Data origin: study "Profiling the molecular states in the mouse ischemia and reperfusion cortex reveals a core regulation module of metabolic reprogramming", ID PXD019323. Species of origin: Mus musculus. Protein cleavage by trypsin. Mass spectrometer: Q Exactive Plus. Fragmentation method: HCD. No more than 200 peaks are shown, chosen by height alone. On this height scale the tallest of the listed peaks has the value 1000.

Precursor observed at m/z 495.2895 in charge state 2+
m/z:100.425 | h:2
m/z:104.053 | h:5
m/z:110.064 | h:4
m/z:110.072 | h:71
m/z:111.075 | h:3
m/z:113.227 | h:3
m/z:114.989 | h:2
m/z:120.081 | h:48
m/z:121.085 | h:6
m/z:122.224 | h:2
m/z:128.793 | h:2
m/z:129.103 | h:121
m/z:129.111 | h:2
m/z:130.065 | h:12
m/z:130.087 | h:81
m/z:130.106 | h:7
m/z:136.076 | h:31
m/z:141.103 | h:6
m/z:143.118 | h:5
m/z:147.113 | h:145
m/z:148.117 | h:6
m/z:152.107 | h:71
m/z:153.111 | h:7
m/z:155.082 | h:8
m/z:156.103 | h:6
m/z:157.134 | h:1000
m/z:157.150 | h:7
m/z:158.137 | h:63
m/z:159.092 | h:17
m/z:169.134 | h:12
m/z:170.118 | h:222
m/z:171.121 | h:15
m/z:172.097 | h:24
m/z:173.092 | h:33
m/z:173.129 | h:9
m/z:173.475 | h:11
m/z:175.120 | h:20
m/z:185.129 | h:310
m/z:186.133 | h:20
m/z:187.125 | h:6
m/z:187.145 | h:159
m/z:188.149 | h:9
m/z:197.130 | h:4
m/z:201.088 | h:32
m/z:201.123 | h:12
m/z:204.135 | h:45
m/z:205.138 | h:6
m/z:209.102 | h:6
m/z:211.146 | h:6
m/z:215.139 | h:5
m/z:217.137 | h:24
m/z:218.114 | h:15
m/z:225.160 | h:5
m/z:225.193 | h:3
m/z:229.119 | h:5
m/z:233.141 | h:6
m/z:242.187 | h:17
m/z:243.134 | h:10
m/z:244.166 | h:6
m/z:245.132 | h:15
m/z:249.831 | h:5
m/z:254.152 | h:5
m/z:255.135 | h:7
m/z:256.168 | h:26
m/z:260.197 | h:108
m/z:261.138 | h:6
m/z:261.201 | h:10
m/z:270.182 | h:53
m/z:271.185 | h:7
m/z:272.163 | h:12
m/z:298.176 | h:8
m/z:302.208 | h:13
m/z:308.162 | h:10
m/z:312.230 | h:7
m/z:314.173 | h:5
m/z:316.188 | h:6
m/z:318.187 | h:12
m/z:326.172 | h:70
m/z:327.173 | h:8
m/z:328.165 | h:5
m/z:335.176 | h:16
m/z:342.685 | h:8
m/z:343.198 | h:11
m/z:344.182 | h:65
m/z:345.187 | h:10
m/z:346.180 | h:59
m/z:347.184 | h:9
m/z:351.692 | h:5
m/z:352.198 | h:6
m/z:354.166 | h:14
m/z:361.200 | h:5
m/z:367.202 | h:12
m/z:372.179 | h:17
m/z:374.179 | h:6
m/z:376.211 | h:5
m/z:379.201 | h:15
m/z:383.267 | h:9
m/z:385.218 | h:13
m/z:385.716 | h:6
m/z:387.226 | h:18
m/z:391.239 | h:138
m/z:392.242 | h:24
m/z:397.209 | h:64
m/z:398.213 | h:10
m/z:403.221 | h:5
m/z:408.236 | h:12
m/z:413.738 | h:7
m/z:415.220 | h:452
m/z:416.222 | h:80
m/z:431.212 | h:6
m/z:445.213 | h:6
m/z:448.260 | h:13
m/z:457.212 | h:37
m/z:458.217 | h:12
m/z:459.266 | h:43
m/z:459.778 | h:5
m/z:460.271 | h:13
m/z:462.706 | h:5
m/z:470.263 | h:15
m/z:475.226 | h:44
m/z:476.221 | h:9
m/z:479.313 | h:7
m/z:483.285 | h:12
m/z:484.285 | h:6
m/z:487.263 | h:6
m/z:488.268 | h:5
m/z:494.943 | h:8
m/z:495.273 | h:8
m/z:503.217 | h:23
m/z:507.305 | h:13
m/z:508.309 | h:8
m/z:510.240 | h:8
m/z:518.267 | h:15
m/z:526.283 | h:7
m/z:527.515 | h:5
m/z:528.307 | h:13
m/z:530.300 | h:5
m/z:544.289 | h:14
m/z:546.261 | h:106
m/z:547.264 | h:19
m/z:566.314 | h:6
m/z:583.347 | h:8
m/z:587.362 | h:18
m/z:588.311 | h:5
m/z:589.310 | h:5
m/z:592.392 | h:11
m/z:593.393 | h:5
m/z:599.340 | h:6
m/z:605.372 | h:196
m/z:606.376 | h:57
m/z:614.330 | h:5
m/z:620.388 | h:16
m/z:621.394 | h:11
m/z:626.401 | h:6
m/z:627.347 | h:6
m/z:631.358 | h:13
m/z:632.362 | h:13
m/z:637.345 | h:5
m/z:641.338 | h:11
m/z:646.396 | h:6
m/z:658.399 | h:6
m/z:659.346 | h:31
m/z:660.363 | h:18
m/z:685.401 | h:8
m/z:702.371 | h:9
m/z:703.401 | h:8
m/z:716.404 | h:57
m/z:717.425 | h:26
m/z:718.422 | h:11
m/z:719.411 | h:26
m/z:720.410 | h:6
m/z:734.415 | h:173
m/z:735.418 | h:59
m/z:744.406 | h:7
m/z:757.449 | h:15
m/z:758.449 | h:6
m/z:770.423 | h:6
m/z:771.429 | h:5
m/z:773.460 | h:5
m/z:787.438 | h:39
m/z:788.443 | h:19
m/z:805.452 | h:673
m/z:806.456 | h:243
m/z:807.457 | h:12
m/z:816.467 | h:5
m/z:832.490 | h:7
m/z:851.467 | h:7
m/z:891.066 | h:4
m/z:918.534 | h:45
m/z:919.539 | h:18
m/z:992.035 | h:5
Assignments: {"157.134": "a2", "805.452": "y6", "415.220": "int(AEK(hib))", "185.129": "b2", "806.456": "y6 M+1", "605.372": "y4", "734.415": "y5", "147.113": "y1", "391.239": "y3", "129.103": "y1-H2O", "260.197": "y2", "546.261": "int(AEK(hib)M)", "130.087": "y1-NH3", "416.222": "int(AEK(hib)) M+1", "326.172": "int(EK(hib)-H2O)", "344.182": "int(EK(hib))", "397.209": "int(AEK(hib)-H2O)", "158.137": "a2 M+1", "735.418": "y5 M+1", "346.180": "int(K(hib)M)", "606.376": "y4 M+1", "716.404": "y5-H2O", "918.534": "y7", "475.226": "int(EK(hib)M)", "459.266": "int(K(hib)ML)", "787.438": "y6-H2O", "457.212": "int(EK(hib)M-H2O)", "173.092": "int(AE-CO)", "201.088": "int(AE)", "256.168": "b3", "217.137": "int(ML-CO)", "392.242": "y3 M+1", "186.133": "b2 M+1", "547.264": "int(AEK(hib)M) M+1", "788.443": "y6-H2O M+1", "587.362": "y4-H2O", "919.539": "y7 M+1", "242.187": "y2-H2O", "245.132": "int(ML)", "460.271": "int(K(hib)ML) M+1", "528.307": "int(LAEK(hib))", "458.217": "int(EK(hib)M-H2O) M+1", "367.202": "b4-H2O", "318.187": "int(K(hib)M-CO)", "807.457": "y6 M+2", "398.213": "int(AEK(hib)-H2O) M+1", "345.187": "int(EK(hib)) M+1", "261.201": "y2 M+1", "347.184": "int(K(hib)M) M+1", "327.173": "int(EK(hib)-H2O) M+1", "148.117": "y1 M+1", "599.340": "b5", "316.188": "int(EK(hib)-CO)", "588.311": "int(EK(hib)ML)", "314.173": "int(LAE)", "104.053": "M immonium"}
Proposed peptide: ALAEK(hib)MLK
Confidence in the match: highly likely
Chemical formula: C44H80N10O13S
Error: +1.8 ppm
Bond coverage: 7 of 7
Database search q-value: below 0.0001